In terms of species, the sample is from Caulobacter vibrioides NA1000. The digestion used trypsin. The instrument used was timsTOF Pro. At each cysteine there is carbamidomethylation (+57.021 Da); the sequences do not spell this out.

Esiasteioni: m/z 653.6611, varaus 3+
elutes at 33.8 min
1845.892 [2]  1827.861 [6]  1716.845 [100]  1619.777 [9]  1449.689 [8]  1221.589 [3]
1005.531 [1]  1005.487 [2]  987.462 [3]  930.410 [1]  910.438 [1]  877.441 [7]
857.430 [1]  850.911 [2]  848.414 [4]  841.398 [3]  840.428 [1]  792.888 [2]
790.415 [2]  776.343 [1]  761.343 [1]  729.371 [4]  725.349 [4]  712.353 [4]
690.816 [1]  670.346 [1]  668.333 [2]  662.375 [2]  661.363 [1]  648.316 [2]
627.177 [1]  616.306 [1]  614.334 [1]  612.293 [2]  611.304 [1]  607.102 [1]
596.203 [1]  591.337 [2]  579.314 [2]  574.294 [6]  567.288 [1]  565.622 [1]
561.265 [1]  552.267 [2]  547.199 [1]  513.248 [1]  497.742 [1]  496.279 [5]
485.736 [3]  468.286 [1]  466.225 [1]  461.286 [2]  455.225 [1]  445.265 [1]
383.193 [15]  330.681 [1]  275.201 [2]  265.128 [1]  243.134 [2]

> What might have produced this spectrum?
1. IEPGIDITDQSEAEWKK | 99%

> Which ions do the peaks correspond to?
b2 243.134
internal-PGID 383.193
y3 461.286
internal-PGIDI 496.279
y5 661.363
y12 2+ 725.349
y6 790.415
y7 877.441
y8 1005.487
y10 1221.589
y12 1449.689
y14 1619.777
y15 1716.845
y16-H2O 1827.861
y16 1845.892

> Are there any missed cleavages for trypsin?
It contains 1, located after K16.

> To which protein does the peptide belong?
Carboxymethylenebutenolidase (CCNA_03874, A0A0H3CEA0), residues 65 to 81.

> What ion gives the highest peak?
m/z 1716.845 represents y15, namely the last 15 residues (PGIDITDQSEAEWKK), charge 1+.